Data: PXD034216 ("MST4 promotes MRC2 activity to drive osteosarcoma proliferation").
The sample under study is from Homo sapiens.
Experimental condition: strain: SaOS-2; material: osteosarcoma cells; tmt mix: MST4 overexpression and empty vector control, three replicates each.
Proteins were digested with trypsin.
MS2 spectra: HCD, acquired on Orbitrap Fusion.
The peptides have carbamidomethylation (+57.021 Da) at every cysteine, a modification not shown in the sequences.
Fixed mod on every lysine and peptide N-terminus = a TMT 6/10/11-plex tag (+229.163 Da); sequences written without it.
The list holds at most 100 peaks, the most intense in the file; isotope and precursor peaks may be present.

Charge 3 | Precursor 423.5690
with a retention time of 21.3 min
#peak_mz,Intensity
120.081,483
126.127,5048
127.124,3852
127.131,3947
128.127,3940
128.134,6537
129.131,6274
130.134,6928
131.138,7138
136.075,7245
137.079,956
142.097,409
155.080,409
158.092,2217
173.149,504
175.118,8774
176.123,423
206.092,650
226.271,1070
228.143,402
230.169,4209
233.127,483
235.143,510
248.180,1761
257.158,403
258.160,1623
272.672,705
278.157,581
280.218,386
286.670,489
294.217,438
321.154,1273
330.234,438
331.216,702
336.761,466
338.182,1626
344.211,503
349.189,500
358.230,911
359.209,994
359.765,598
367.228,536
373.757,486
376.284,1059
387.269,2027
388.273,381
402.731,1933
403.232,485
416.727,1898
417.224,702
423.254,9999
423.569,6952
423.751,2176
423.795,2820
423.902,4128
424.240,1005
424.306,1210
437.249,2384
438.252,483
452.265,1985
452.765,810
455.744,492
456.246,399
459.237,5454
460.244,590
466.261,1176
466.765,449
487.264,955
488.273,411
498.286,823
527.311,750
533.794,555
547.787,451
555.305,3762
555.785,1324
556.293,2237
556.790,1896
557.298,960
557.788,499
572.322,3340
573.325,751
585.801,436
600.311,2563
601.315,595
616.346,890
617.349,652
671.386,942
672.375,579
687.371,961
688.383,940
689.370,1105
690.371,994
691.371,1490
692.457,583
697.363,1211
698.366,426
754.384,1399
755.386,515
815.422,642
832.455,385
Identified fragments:
175.12 y1+ +R
338.18 y2+ +Y
437.25 y3+ +V
600.31 y4+ +Y
697.36 y5+ +P
349.19 y5++
233.13 y5+++
754.38 y6+ +G
455.74 y7++ +R
359.21 b1+ +E
258.16 b2++ +R
286.67 b3++ +G
832.46 b5+ +PY
416.73 b5++
466.26 b6++ +V
547.79 b7++ +Y
158.09 y1-NH3+
321.15 y2-NH3+
498.29 b2-NH3+
555.31 b3-NH3+
278.16 b3-NH3++
815.42 b5-NH3+
331.22 a1+
423.57 prec+++
155.08 internal GP
136.08 imm Y
230.17 whole tag
126.13 reporter ion
127.12 reporter ion
127.13 reporter ion
128.13 reporter ion
128.13 reporter ion
129.13 reporter ion
130.13 reporter ion
131.14 reporter ion
137.08 imm Y isotope
176.12 y1+ isotope
417.22 b5++ isotope
423.90 prec+++ isotope
424.24 prec+++ 2nd isotope
438.25 y3+ isotope
456.25 y7++ isotope
466.77 b6++ isotope
601.32 y4+ isotope
698.37 y5+ isotope
755.39 y6+ isotope
What it could be:
* ERGPYVYR (99%)
Mods: only the fixed ones; Chemical formula: C55[13C]4H90N15[15N]O15; Calculated monoisotopic mass: 1267.6876 Da; Cleavages seen: 7 of 7; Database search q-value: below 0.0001; Source protein: Scavenger receptor class B member 1 (SCARB1, Q8WTV0); Organism: Homo sapiens